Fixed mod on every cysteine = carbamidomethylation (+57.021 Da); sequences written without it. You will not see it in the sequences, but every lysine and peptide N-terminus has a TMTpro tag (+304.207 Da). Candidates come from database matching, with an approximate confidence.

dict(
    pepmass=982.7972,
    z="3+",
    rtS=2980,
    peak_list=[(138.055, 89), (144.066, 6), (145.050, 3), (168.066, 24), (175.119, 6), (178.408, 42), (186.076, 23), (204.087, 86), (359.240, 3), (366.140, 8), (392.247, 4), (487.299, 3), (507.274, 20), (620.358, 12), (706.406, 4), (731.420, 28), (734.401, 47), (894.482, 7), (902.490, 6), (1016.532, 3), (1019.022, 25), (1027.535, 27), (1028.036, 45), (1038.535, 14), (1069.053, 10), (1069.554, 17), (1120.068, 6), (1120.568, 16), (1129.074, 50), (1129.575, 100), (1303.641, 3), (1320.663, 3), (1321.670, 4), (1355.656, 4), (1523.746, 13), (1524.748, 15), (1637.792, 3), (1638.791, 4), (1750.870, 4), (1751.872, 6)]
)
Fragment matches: y1 +R 175.119; y3 +AL 359.240; y4 +Q 487.299; y6 +PF 731.420; y7 +Y 894.482; y9 +GS 1038.535; y12 +PAN 1320.663; b1 +S 392.247; b2 +D 507.274; b3 +L 620.358; b4 +N 734.401; b6 +PA 902.490; b7 +N 1016.532; y12-NH3 1303.641; a4 706.406; HexNAc fragment oxonium 138.055; HexNAc fragment oxonium 144.066; HexNAc-2H2O oxonium 168.066; HexNAc-H2O oxonium 186.076; HexNAc oxonium 204.087; HexHexNAc oxonium 366.140; Y0(2+) 1027.535; Y1(2+) 1129.074; Y0(2+) 13C 1028.036; Y1(2+) 13C 1129.575; y12 13C 1321.670
Candidate peptides:
1. SDLNPAN[+892.3172]GSYPFQALR (confidence 90%)
Modifications: an N-glycan of composition HexNAc2Hex3 on N7
Molecular formula: C119[13C]7H197N25[15N]2O53
Theoretical neutral mass: 2945.3726 Da
Error: -0.9 ppm
Matched intensity: 79%
Cleavages seen: 11 of 15
Protein's organism: Homo sapiens
Precursor neutral mass: 2945.370 Da
Residues whose order the peaks leave open: P5-A6, G8-S9, P11-F12, A14-L15

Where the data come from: The origin of the sample is Homo sapiens. Experimental condition: strain: HCT116; material: cell lysate; extract: soluble fraction after 48-58 °C heat gradient; multiplexed treatments: water control, O-acetyl-ADP-ribose, ADP-ribose, nicotinamide, NAD, AMP (1 mM each). Enzyme: trypsin. Instrument = Orbitrap Fusion Lumos; fragmentation = HCD.